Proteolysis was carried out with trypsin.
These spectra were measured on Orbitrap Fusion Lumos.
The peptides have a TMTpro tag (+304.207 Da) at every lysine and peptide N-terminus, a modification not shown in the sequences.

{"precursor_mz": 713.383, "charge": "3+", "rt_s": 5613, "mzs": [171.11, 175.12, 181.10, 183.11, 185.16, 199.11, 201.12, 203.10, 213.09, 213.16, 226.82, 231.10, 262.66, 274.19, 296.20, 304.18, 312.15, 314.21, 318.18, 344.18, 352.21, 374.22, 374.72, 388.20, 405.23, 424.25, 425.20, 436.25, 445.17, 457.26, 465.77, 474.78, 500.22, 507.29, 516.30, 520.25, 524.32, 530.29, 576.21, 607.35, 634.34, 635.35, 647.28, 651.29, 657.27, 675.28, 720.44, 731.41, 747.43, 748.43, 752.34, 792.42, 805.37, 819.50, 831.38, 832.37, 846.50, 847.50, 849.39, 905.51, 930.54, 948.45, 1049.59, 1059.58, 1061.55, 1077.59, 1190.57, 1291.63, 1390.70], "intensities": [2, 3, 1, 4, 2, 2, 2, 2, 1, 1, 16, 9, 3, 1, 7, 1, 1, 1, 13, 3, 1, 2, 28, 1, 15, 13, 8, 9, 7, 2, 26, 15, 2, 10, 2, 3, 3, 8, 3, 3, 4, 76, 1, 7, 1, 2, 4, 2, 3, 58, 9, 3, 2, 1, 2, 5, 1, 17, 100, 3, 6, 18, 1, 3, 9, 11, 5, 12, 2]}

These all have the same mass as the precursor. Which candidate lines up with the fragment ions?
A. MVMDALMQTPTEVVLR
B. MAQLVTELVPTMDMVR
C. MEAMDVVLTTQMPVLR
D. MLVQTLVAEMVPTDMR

MAQLVTELVPTMDMVR, candidate B.

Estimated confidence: 99%
Fragment annotation: 175.12 -> y1; 274.19 -> y2; 405.23 -> y3; 520.25 -> y4; 651.29 -> y5; 752.34 -> y6; 849.39 -> y7; 425.20 -> y7++; 948.45 -> y8; 1061.55 -> y9; 1291.63 -> y11; 1390.70 -> y12; 436.25 -> b1; 507.29 -> b2; 635.35 -> b3; 748.43 -> b4; 847.50 -> b5; 1077.59 -> b7; 388.20 -> y3-NH3; 831.38 -> y7-H2O; 832.37 -> y7-NH3; 731.41 -> b4-NH3; 930.54 -> b6-H2O; 1059.58 -> b7-H2O; 607.35 -> a3; 720.44 -> a4; 819.50 -> a5; 1049.59 -> a7; 171.11 -> internal-PT-CO; 181.10 -> internal-PT-H2O; 183.11 -> internal-VT-H2O; 185.16 -> internal-LV-CO; 199.11 -> internal-PT; 201.12 -> internal-VT; 203.10 -> internal-TE-CO; 213.09 -> internal-TE-H2O; 213.16 -> internal-LV; 231.10 -> internal-TE; 296.20 -> internal-LVT-H2O; 314.21 -> internal-LVT; 344.18 -> internal-TEL; 445.17 -> internal-PTMD; 576.21 -> internal-PTMDM; 675.28 -> internal-PTMDMV